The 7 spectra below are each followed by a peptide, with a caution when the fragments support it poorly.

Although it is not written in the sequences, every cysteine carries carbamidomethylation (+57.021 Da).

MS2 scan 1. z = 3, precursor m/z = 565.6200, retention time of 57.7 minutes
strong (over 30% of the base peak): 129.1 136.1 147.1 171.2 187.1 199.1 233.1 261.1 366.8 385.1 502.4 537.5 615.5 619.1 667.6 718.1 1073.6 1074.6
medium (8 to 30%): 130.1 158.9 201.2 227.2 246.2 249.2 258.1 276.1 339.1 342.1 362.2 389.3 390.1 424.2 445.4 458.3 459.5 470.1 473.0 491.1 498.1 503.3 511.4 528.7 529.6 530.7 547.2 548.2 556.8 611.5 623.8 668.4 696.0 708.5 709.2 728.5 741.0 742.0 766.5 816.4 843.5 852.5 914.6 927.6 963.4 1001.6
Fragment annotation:
mz,ion
147.1,y1 +K
246.2,y2 +V
491.1,y4 +NM
366.8,y6²⁺ +LK
424.2,y7²⁺ +D
1073.6,y9 +PE
537.5,y9²⁺
667.6,y11²⁺ +PY
445.4,y11³⁺
718.1,y12²⁺ +T
511.4,y13³⁺ +P
261.1,b2 +YP
362.2,b3 +T
963.4,b8
129.1,y1-H2O
233.1,a2
619.1,y10²⁺ or y5
136.1,immonium Y
1074.6,y9 iso1
Best hit: YPTPYPEDLKNMVK
Probability: 75%
Next best: YPTPYPDELKNMVK (25%)
The fragments do not clearly separate these candidates.

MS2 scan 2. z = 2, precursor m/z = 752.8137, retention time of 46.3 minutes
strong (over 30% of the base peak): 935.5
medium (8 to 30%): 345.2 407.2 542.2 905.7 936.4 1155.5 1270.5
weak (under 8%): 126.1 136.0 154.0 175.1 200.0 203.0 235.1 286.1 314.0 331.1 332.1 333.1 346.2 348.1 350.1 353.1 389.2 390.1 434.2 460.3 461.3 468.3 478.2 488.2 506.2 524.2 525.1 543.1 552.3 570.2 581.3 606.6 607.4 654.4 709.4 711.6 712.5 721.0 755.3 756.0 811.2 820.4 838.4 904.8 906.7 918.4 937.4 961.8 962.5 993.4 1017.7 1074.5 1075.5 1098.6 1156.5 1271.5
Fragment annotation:
mz,ion
175.1,y1 +R
434.2,y3 +CV
581.3,y4 +F
709.4,y5 +Q
838.4,y6 +E
935.5,y7 +P
468.3,y7²⁺
1098.6,y8 +Y
1155.5,y9 +G
1270.5,y10 +D
235.1,b2 +SM[Oxidation]
350.1,b3 +D
407.2,b4 +G
570.2,b5 +Y
820.4,y6-H2O
918.4,y7-NH3
332.1,b3-H2O
389.2,b4-H2O
552.3,b5-H2O
542.2,a5
136.0,immonium Y
936.4,y7 iso1
1156.5,y9 iso1
1271.5,y10 iso1
Best hit: SM[Oxidation]DGYPEQFCVR
Probability: 99%

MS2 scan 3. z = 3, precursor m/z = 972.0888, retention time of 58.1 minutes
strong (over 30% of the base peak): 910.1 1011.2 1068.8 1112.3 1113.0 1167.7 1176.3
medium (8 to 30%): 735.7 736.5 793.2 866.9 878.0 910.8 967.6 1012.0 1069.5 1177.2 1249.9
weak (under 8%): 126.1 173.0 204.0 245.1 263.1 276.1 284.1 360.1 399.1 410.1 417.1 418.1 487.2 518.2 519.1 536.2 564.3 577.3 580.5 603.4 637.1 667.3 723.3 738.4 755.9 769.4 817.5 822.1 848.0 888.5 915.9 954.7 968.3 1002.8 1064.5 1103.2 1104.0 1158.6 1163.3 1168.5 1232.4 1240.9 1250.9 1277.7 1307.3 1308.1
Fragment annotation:
mz,ion
580.5,y8²⁺
793.2,y12²⁺
866.9,y13²⁺ +F
910.1,y14²⁺ +S
967.6,y15²⁺ +D
1011.2,y16²⁺ +S
1068.8,y17²⁺ +D
1112.3,y18²⁺ +S
1176.3,y19²⁺ +Q
1249.9,y20²⁺ +F
1307.3,y21²⁺ +D
173.0,b2 +GD
417.1,b4 +ED
564.3,b5 +F
284.1,b3-H2O
399.1,b4-H2O
735.7,y11²⁺ or y18-H2O³⁺
418.1,b4 iso1
Best hit: GDEDFQSDSDSFNPTLWEEQRQQR
Probability: 99%

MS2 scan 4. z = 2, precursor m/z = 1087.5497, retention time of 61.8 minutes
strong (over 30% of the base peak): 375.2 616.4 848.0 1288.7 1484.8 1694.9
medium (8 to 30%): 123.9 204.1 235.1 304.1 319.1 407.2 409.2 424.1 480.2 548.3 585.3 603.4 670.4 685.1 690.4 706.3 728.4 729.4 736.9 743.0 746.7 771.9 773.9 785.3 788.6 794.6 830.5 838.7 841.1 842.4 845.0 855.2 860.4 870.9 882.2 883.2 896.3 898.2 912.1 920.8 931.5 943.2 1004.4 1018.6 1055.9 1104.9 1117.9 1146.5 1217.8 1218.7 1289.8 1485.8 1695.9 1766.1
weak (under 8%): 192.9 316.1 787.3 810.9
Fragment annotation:
mz,ion
319.1,y3 +SGR
616.4,y6 +PSL
729.4,y7 +L
830.5,y8 +T
931.5,y9 +T
1018.6,y10 +S
1146.5,y11 +Q
1217.8,y12 +A
1288.7,y13 +A
1484.8,y15 +PV
743.0,y15²⁺
1694.9,y17 +PL
848.0,y17²⁺
480.2,b4
690.4,b6 +PL
787.3,b7 +P
1218.7,y12 iso1
1289.8,y13 iso1
1485.8,y15 iso1
1695.9,y17 iso1
Best hit: SMCTPLPVAAQSTTLPSLSGR
Probability: 99%

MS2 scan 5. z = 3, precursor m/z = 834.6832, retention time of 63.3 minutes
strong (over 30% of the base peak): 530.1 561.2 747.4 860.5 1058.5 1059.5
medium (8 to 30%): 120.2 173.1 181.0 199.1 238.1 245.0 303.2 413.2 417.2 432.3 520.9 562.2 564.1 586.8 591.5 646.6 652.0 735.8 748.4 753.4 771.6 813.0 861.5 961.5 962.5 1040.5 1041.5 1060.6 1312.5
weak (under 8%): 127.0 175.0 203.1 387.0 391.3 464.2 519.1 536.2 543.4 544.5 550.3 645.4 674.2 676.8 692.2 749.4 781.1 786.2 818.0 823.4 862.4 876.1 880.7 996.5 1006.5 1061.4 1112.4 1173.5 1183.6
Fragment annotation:
mz,ion
175.0,y1 +R
303.2,y2 +Q
432.3,y3 +E
561.2,y4 +E
747.4,y5 +W
860.5,y6 +L
961.5,y7 +T
1058.5,y8 +P
530.1,y8²⁺
586.8,y9²⁺ +N
173.1,b2 +GD
417.2,b4 +ED
564.1,b5 +F
692.2,b6 +Q
771.6,b14²⁺
1040.5,y8-H2O
674.2,b6-H2O
1312.5,b12-H2O
813.0,b15-H2O²⁺
536.2,a5
120.2,immonium F
562.2,y4 iso1
748.4,y5 iso1
861.5,y6 iso1
962.5,y7 iso1
1059.5,y8 iso1
Best hit: GDEDFQSDSDSFNPTLWEEQR
Probability: 99%

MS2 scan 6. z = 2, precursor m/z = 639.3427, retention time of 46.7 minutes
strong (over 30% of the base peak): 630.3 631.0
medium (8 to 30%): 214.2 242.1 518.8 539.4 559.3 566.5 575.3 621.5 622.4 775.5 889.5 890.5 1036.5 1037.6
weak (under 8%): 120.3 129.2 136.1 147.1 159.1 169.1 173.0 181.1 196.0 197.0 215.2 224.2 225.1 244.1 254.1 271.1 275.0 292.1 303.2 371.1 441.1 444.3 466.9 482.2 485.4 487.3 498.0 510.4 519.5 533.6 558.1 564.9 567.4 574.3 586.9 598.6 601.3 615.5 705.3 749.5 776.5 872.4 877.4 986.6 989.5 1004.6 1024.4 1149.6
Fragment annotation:
mz,ion
147.1,y1 +K
303.2,y2 +R
487.3,y4 +AL
615.5,y5 +Q
775.5,y6 +C
889.5,y7 +N
1036.5,y8 +F
518.8,y8²⁺
1149.6,y9 +L
575.3,y9²⁺
242.1,b2 +QL
566.5,b9²⁺
129.2,y1-H2O
872.4,y7-NH3
224.2,b2-H2O
371.1,b3-H2O
485.4,b4-H2O
214.2,a2
630.3,precursor-H2O²⁺
776.5,y6 iso1
890.5,y7 iso1
1037.6,y8 iso1
Best hit: QLFNCQALRK
Probability: 99%

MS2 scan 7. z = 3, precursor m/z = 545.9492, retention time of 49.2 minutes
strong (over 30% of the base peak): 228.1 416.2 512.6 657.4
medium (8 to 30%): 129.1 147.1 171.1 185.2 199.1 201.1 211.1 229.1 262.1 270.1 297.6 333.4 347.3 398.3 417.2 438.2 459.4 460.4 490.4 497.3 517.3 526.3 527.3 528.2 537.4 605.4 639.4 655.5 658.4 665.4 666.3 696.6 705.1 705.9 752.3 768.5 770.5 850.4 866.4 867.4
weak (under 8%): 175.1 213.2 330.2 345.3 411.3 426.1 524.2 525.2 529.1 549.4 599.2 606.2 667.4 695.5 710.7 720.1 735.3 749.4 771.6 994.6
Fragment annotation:
mz,ion
147.1,y1 +K
262.1,y2 +D
416.2,y4 +PG
657.4,y6 +LQ
770.5,y7 +L
705.1,y14²⁺
228.1,b2 +VQ
497.3,b5 +PDG
665.4,b7 +PA
752.3,b8 +S
866.4,b9 +N
490.4,b10²⁺ +L
129.1,y1-H2O
526.3,y5-H2O
527.3,y5-NH3
639.4,y6-H2O
867.4,y8-NH3
211.1,b2-NH3
735.3,b8-NH3
417.2,y4 iso1
528.2,y5-NH3 iso1
658.4,y6 iso1
Best hit: VQPDGPASNLLQPGDK
Probability: 99%

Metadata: Species sampled: Homo sapiens. Experimental condition: strain: HEK293T; material: cells; treatment: biotin; extract: streptavidin pull-down of biotinylated proteins. The digest was prepared with trypsin. Instrument: Orbitrap Fusion; fragmentation: HCD. Fragment masses are of low resolution, good to about 0.5 m/z.